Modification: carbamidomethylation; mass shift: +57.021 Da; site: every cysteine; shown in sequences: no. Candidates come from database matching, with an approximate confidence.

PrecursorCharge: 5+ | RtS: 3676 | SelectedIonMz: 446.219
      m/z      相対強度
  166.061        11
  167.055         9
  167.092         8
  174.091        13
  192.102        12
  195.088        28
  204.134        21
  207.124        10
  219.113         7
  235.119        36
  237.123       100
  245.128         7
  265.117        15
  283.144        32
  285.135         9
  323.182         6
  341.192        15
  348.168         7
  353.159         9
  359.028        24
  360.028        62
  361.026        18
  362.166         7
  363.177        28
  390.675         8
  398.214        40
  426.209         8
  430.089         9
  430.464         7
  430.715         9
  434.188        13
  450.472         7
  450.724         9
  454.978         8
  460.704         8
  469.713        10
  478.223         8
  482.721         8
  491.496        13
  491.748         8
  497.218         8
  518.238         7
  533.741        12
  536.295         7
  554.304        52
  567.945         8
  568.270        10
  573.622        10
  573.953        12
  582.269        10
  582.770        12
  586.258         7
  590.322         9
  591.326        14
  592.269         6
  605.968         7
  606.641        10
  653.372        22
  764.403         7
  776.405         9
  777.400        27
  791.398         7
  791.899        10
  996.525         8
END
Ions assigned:
237.12: a(2)
554.30: y(5)
398.21: y(4)
653.37: y(6)
204.13: y(2)
341.19: y(3)
265.12: b(2)
573.95: y(16)+++ M+1
791.90: y(15)++ M+1
573.62: y(16)+++
353.16: HGSA internal
996.53: y(10)
791.40: y(15)++
605.97: y(17)+++
764.40: y(7)-NH3
323.18: y(3)-H2O
Shortlist: {"TYFPHFDVSHGSAQVK[Formyl]GHGK": "highly likely"}
Molecular formula: C101H143N29O29; Cleavages seen: 10 of 19; Stretches of unproven order: T1-Y2, F6-H10, G11-Q14, G19-K20

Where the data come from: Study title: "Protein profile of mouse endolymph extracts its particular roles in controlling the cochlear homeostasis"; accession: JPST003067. Sample: Mus musculus. Sample conditions: strain: C57BL/6J. Proteolysis was carried out with trypsin. The mass spectrometer used for acquisition was Q Exactive.